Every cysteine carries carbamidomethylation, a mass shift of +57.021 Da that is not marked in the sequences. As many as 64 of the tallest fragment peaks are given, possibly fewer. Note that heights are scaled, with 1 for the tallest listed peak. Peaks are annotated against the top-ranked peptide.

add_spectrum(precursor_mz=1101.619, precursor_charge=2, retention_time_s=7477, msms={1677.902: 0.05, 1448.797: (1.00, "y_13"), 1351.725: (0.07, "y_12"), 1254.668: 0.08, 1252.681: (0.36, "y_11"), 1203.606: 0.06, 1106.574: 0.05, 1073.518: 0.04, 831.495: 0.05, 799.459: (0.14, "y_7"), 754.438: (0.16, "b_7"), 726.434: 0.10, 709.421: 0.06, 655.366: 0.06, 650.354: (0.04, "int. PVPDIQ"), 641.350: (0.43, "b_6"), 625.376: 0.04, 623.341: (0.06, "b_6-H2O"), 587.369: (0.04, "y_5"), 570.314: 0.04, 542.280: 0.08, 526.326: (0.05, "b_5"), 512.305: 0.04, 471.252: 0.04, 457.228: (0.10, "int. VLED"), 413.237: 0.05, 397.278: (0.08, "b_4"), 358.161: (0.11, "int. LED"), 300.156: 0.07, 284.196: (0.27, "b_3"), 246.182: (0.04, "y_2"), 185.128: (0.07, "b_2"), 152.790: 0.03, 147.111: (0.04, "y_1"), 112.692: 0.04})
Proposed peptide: ALVLEDIPVPDIQPDEVLVK (0.99)
Mods: none; Formula: C101H168N22O32; Calculated monoisotopic mass: 2201.2195 Da; Share of listed intensity explained: 76%; Cleavages seen: 12 of 19; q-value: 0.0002; Protein: alcohol dehydrogenase (RL0310, Q1MMK2); Taxon: Rhizobium johnstonii; Observed mass: 2201.223 Da; Stretches of unproven order: A1-L2, P10-Q13, P14-D15, E16-L18

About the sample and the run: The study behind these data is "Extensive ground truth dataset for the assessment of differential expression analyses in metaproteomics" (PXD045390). Protease used: trypsin. The mass spectrometer used was Orbitrap Exploris 480, with HCD as the fragmentation method.